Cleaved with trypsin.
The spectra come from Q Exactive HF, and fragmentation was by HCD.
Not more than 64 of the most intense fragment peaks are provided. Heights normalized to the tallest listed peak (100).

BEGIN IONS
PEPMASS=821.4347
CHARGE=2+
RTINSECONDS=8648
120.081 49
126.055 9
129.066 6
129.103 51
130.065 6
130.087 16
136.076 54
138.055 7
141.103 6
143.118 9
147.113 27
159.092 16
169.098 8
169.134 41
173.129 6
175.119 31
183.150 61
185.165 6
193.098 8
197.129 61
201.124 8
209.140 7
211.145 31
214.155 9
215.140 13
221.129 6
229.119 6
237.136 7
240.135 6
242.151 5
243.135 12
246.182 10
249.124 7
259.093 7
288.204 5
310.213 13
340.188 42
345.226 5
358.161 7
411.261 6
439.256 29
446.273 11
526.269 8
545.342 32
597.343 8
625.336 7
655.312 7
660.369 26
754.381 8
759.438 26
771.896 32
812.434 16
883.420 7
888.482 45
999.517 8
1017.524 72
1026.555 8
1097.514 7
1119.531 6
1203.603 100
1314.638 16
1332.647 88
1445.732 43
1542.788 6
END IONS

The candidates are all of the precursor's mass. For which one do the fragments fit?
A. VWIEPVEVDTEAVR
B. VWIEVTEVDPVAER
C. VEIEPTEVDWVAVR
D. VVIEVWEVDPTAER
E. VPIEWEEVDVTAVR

Answer: E
Matched b and y ions per candidate: 6 for A, 3 for B, 5 for C, 3 for D and 20 for E.

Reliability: high, 99%
Ion assignments: 175.119 [y1], 345.226 [y3], 446.273 [y4], 545.342 [y5], 660.369 [y6], 759.438 [y7], 888.482 [y8], 1017.524 [y9], 1203.603 [y10], 1332.647 [y11], 1445.732 [y12], 1542.788 [y13], 771.896 [y13^2+], 197.129 [b2], 310.213 [b3], 439.256 [b4], 625.336 [b5], 754.381 [b6], 883.420 [b7], 1097.514 [b9], 999.517 [y9-H2O], 1314.638 [y11-H2O], 169.134 [a2], 411.261 [a4], 597.343 [a5], 173.129 [int VT-CO], 183.150 [int PI-CO], 201.124 [int VT], 211.145 [int PI], 215.140 [int IE-CO], 229.119 [int EV], 243.135 [int IE], 259.093 [int EE], 340.188 [int PIE], 358.161 [int EEV], 526.269 [int PIEW], 655.312 [int PIEWE], 159.092 [imm(W)]